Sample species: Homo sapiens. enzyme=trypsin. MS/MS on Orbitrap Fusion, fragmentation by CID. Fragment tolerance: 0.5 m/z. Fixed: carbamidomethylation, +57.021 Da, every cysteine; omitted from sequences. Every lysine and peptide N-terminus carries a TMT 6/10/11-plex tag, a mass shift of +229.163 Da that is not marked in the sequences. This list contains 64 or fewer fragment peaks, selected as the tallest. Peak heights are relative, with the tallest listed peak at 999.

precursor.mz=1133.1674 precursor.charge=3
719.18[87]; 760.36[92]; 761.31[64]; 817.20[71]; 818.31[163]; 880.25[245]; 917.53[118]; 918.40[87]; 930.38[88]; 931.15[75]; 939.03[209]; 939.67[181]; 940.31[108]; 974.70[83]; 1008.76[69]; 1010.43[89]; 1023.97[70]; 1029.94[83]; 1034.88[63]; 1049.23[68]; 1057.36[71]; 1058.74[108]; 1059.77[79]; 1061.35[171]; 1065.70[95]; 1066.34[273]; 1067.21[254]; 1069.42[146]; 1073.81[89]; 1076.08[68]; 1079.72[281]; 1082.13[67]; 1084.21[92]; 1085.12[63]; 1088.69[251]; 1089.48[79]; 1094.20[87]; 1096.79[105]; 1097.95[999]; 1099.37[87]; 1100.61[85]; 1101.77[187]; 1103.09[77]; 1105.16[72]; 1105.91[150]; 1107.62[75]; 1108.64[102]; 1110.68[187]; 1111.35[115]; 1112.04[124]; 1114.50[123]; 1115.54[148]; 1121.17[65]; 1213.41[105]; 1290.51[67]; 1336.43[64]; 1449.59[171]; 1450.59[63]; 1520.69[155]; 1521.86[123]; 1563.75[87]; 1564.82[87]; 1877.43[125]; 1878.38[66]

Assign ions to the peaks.
880.25 y(5), 1066.34 y(7), 1213.41 y(8), 974.70 y(14) 2+, 1088.69 y(16) 2+, 1290.51 y(19) 2+, 719.18 b(4), 818.31 b(5), 1061.35 b(7), 1336.43 b(9), 1449.59 b(10), 939.67 b(14) 2+, 930.38 b(14)-H2O 2+, 1010.43 b(15)-H2O 2+, 1450.59 b(10) isotope

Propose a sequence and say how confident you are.
TCIDVNECDLNSNICM(+15.99)FGECENTK
Match confidence: near certain

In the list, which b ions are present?
b4, b5, b7, b9, b10 and b14.

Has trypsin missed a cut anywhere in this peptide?
Missed cleavages: none.